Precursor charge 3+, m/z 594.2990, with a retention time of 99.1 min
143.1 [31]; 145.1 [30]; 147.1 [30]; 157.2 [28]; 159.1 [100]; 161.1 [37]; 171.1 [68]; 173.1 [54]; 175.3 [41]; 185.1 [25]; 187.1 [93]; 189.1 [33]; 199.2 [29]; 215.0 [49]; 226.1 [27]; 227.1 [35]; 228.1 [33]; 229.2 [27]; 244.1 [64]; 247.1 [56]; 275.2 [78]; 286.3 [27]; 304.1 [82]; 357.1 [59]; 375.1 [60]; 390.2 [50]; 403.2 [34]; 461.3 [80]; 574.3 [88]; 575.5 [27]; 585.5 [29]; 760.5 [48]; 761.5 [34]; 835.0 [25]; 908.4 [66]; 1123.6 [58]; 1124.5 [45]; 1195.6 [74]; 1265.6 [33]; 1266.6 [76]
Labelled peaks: y1 +K 147.1 | y2 +K 275.2 | y3 +D 390.2 | y4 +A 461.3 | y5 +L 574.3 | y6 +W 760.5 | y9 +SEF 1123.6 | y11 +AA 1265.6 | b2 +IG 171.1 | a2 143.1 | W immonium 159.1 | y5 iso1 575.5 | y9 iso1 1124.5
ID: IGMDVAASEFWLADKK
ID confidence: firm
PTMs: none
Molecular formula: C81H125N19O24S
Mass error: -6.4 ppm
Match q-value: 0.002
Observed mass: 1779.875 Da
Residues whose order the peaks leave open: I1-G2, M3-V5, S8-F10

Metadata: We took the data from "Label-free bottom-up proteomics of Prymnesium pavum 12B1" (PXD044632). The biological material was derived from Prymnesium parvum. The proteins underwent trypsin digestion. Fragmentation by HCD; spectra measured on Orbitrap Fusion. Fragments were measured at unit resolution, so match them within 0.5 m/z.